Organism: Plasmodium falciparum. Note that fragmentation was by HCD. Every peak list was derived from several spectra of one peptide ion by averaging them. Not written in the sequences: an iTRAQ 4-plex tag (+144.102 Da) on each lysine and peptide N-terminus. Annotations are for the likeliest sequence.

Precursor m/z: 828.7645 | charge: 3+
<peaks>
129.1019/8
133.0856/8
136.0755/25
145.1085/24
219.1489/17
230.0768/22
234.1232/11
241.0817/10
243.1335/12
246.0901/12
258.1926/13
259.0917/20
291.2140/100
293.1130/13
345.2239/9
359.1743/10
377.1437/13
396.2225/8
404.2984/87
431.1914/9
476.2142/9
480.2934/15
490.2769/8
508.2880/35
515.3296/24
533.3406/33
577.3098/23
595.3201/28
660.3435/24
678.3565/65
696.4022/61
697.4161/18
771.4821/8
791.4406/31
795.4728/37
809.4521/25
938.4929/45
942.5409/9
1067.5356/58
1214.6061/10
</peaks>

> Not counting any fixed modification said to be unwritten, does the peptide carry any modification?
No modification to report.

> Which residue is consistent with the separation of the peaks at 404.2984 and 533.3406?
The difference is 129.0422, which corresponds to glutamate (E), residue mass 129.0426.

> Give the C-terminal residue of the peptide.
Lysine [K].

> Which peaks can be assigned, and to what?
{"136.0755": "immonium Y", "145.1085": "intact tag", "230.0768": "internal DN", "241.0817": "internal EE-H2O", "243.1335": "internal LE", "258.1926": "b1", "259.0917": "internal EE", "291.2140": "y1", "293.1130": "internal YE", "345.2239": "b2", "377.1437": "internal DNF", "404.2984": "y2", "476.2142": "internal FVDN", "480.2934": "a3", "490.2769": "b3-H2O", "508.2880": "b3", "515.3296": "y3-H2O", "533.3406": "y3", "577.3098": "b4-H2O", "595.3201": "b4", "678.3565": "b5-H2O", "696.4022": "y4", "697.4161": "y4 isotope", "791.4406": "b6-H2O", "795.4728": "y5", "809.4521": "b6", "938.4929": "b7", "942.5409": "y6", "1067.5356": "b8", "1214.6061": "b9"}

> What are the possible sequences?
ISYSTLEEFVDNFVYELK
Estimated probability: 0.99

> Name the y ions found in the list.
y1, y2, y3, y4, y5 and y6.